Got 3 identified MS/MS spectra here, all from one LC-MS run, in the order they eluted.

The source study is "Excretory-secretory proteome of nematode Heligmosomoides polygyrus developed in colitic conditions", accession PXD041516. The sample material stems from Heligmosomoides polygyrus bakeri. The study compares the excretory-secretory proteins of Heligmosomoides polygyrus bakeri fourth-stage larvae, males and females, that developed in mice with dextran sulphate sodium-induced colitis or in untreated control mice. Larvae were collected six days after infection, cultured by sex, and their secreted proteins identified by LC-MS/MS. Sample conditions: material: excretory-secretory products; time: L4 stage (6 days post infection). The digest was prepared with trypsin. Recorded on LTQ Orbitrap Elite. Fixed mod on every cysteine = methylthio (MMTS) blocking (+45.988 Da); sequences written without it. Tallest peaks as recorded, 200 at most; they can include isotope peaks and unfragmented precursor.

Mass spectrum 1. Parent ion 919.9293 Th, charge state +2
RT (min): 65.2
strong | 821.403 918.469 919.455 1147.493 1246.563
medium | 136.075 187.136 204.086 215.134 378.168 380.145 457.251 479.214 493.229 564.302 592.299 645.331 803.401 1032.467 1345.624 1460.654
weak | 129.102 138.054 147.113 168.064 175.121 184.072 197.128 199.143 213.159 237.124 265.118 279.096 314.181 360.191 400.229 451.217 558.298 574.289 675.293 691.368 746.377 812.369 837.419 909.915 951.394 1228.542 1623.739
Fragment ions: 136.08: immonium Y, 175.12: y1, 197.13: b2-H2O, 199.14: VV internal, 237.12: TY-CO internal, 265.12: TY internal, 279.10: YD internal, 360.19: b3-H2O, 378.17: YDV internal, 380.15: TYD internal, 400.23: y3, 457.25: y4, 479.21: TYDV internal, 493.23: b4, 558.30: y5, 564.30: a5, 574.29: b5-H2O, 592.30: b5, 645.33: y6, 691.37: b6, 746.38: y7, 803.40: y8, 812.37: y15++, 1032.47: y10, 1147.49: y11, 1228.54: y12-H2O, 1246.56: y12, 1345.62: y13, 1460.65: y14, 1623.74: y15
First choice: ITYDVVDNDGTSTGPQR picked at isotope +1
Assignment confidence: almost certain, 99%
From protein: RNA-binding protein 8A (HPBE_LOCUS8312, A0A183FLW8)

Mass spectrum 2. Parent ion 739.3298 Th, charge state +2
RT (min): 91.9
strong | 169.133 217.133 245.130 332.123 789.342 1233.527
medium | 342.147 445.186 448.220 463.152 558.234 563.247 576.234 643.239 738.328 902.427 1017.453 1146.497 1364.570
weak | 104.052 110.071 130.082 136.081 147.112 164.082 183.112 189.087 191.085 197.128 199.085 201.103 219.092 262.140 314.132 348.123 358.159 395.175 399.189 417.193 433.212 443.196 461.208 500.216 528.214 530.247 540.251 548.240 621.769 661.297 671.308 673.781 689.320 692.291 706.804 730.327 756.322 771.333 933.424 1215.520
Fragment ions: 104.05: immonium M, 147.11: y1, 245.13: b2, 262.14: y2, 348.12: MSE internal, 358.16: EDI internal, 395.18: y6++, 433.21: a4, 443.20: b4-H2O, 448.22: y3, 461.21: b4, 463.15: MSED internal, 548.24: a5, 563.25: y4, 576.23: b5, 643.24: PEDWD internal, 671.31: b6-H2O, 673.78: y11-H2O++, 689.32: b6, 692.29: y5, 730.33: p-H2O++, 771.33: y6-H2O, 789.34: y6, 902.43: y7, 1017.45: y8, 1146.50: y9, 1215.52: y10-H2O, 1233.53: y10, 1364.57: y11
First choice: LMSEDIPEDWDK
Assignment confidence: almost certain, 99%
From protein: protein disulfide-isomerase (HPBE_LOCUS6202, A0A183FHF8)

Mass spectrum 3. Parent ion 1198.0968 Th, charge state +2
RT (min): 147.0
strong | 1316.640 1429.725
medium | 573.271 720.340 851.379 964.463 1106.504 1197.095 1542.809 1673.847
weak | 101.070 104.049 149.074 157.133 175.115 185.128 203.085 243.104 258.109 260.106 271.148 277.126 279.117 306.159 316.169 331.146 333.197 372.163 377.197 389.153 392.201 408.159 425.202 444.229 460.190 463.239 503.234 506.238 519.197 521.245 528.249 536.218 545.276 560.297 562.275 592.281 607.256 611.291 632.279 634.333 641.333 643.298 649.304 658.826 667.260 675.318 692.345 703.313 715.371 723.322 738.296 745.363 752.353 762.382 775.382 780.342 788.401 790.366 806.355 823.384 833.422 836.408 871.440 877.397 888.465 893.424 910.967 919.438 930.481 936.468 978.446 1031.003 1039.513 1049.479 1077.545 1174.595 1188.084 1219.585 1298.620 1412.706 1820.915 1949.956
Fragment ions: 101.07: immonium Q, 157.13: a2, 185.13: b2, 203.09: AM internal, 258.11: QE internal, 260.11: MQ internal, 279.12: FM internal, 306.16: y2, 316.17: b3, 331.15: AMQ internal, 377.20: y3, 392.20: FMI internal, 408.16: EFM internal, 444.23: b4, 506.24: y4, 521.25: EFMI internal, 536.22: MQEF internal, 545.28: a5, 573.27: b5, 643.30: y5, 658.83: y12++, 692.35: a6, 703.31: b6-NH3, 715.37: y13++, 720.34: b6, 790.37: y6, 823.38: a7, 851.38: b7, 877.40: y7, 910.97: y16++, 936.47: a8, 964.46: b8, 978.45: y8, 1031.00: y18-NH3++, 1039.51: y18++, 1049.48: y9, 1077.55: b9, 1106.50: y10, 1174.60: b10, 1188.08: p-H2O++, 1197.10: p++, 1219.59: y11, 1298.62: y12-H2O, 1316.64: y12, 1412.71: y13-NH3, 1429.73: y13, 1542.81: y14, 1673.85: y15, 1820.92: y16, 1949.96: y17
First choice: LAMQEFMILPIGATSFHEAMR picked at isotope +2
Assignment confidence: almost certain, 99%
From protein: Enolase (HPBE_LOCUS19274, A0A183GB30)